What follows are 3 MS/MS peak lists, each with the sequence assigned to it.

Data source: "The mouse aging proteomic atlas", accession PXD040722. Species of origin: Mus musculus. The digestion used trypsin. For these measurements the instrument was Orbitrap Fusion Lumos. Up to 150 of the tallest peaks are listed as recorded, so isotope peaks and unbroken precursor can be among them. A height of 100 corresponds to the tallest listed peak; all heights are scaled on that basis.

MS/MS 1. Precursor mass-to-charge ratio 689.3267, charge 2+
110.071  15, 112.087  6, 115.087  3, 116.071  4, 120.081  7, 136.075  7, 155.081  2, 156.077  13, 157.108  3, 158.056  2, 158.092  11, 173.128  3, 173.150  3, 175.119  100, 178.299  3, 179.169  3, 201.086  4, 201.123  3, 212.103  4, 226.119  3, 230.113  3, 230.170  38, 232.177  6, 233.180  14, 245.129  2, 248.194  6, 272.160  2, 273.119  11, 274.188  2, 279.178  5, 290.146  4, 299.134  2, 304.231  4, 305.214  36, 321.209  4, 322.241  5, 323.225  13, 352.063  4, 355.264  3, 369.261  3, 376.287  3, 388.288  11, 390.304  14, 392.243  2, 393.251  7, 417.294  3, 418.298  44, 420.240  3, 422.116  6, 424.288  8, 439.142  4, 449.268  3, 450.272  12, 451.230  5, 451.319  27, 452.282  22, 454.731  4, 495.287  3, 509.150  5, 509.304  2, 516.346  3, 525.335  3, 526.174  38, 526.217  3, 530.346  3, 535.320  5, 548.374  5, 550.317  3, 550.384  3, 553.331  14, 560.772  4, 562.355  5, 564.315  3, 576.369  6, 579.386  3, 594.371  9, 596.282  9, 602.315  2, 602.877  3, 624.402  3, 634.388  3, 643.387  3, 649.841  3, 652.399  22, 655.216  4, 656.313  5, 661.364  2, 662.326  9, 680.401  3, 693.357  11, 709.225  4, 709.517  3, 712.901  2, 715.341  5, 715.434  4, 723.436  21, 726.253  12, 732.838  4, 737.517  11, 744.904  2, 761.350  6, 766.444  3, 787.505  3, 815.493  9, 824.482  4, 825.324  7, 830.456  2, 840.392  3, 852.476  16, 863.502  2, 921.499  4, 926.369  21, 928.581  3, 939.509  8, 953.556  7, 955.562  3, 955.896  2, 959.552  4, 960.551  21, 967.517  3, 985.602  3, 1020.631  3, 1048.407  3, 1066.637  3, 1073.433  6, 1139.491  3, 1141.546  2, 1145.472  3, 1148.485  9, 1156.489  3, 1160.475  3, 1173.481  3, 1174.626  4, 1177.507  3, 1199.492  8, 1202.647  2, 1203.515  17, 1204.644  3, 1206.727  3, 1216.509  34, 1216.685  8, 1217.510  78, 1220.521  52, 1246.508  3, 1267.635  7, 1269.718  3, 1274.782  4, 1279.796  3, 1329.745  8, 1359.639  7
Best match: [+304.2071]-FTVAESC[+45.9877]DR
ID confidence: 0.90
Other candidates: none found
Assignments: 175.119: y1+ | 290.146: y2+ | 439.142: y3+ | 526.174: y4+ | 655.216: y5+ | 726.253: y6+ | 825.324: y7+ | 926.369: y8+ | 452.282: b1+ | 553.331: b2+ | 652.399: b3+ | 723.436: b4+ | 852.476: b5+ | 939.509: b6+ | 157.108: y1-H2O+ | 158.092: y1-NH3+ | 273.119: y2-NH3+ | 422.116: y3-NH3+ | 509.150: y4-NH3+ | 709.225: y6-NH3+ | 535.320: b2-H2O+ | 634.388: b3-H2O+ | 921.499: b6-H2O+ | 424.288: a1+ | 525.335: a2+ | 624.402: a3+ | 824.482: a5+ | 272.160: int. TVA | 352.063: int. SC[+45.9877]D | 112.087: Imm-R-NH3 | 120.081: Imm-F | 305.214: intact tag

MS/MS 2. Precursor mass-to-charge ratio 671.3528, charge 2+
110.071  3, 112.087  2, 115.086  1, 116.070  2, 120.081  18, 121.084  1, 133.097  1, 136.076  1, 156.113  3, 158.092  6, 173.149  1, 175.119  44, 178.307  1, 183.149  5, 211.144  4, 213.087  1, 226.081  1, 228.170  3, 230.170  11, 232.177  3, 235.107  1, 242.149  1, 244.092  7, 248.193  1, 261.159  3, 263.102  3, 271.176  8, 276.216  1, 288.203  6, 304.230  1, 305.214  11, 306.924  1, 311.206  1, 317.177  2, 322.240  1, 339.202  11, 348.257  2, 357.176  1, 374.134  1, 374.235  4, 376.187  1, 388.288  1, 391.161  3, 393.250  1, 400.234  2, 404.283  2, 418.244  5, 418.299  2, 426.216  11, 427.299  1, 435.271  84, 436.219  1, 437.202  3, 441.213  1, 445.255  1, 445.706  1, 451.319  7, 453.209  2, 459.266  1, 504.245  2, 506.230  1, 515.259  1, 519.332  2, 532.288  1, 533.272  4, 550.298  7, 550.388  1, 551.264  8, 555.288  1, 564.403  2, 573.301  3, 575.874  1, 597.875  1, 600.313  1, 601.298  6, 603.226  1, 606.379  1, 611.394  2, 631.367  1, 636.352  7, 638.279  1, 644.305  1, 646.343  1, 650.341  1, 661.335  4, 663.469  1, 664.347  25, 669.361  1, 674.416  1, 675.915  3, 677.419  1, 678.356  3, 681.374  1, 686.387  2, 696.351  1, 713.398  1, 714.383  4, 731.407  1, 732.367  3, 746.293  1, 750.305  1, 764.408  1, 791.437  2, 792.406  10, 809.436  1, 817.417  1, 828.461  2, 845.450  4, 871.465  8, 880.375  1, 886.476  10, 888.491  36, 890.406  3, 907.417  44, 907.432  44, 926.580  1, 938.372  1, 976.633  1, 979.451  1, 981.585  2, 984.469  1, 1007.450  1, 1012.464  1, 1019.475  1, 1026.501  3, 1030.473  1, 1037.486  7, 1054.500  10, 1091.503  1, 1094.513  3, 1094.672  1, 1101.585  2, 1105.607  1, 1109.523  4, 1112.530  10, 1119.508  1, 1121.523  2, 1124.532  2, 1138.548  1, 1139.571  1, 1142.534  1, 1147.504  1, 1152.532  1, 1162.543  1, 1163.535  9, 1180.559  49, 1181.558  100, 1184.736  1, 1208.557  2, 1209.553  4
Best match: [+304.2071]-C[+45.9877]PLQDFLR
ID confidence: 0.90
Other candidates: none found
Assignments: 175.119: y1+ | 288.203: y2+ | 435.271: y3+ | 550.298: y4+ | 678.356: y5+ | 791.437: y6+ | 888.491: y7+ | 551.264: b2+ | 664.347: b3+ | 792.406: b4+ | 907.432: b5+ | 1054.500: b6+ | 158.092: y1-NH3+ | 271.176: y2-NH3+ | 418.244: y3-NH3+ | 532.288: y4-H2O+ | 533.272: y4-NH3+ | 661.335: y5-NH3+ | 871.465: y7-NH3+ | 646.343: b3-H2O+ | 890.406: b5-NH3+ | 426.216: a1+ | 636.352: a3+ | 764.408: a4+ | 1026.501: a6+ | 183.149: int. PL-CO | 211.144: int. PL | 235.107: int. DF-CO | 242.149: int. LQ | 244.092: int. QD | 261.159: int. FL | 263.102: int. DF | 339.202: int. PLQ | 357.176: int. LQD | 376.187: int. DFL | 391.161: int. QDF | 504.245: int. LQDF | 601.298: int. PLQDF | 714.383: int. PLQDFL | 112.087: Imm-R-NH3 | 120.081: Imm-F | 305.214: intact tag | 121.084: Imm-F iso1

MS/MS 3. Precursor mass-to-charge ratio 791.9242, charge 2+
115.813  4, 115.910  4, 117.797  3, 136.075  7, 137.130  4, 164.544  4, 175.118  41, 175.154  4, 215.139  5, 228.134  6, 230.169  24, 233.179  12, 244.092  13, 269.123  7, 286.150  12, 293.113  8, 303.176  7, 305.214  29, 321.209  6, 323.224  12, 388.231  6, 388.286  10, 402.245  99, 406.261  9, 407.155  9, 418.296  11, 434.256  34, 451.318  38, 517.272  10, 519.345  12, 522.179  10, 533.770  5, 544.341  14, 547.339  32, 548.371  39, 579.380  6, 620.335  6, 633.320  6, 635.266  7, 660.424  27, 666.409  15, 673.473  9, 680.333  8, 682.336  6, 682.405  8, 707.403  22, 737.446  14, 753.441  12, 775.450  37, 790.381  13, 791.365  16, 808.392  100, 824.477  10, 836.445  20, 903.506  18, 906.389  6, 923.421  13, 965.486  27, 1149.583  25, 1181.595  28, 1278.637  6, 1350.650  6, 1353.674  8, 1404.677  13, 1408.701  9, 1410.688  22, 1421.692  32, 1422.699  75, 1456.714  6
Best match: [TMTpro]-ELIDQYDVQR
ID confidence: 0.99
Other candidates: none found
Assignments: 175.118: y1+ | 303.176: y2+ | 402.245: y3+ | 517.272: y4+ | 680.333: y5+ | 808.392: y6+ | 923.421: y7+ | 1149.583: y9+ | 434.256: b1+ | 547.339: b2+ | 660.424: b3+ | 775.450: b4+ | 903.506: b5+ | 1181.595: b7+ | 286.150: y2-NH3+ | 906.389: y7-NH3+ | 406.261: a1+ | 519.345: a2+ | 228.134: int. VQ | 244.092: int. DQ | 407.155: int. DQY | 522.179: int. DQYD | 136.075: Imm-Y | 305.214: intact tag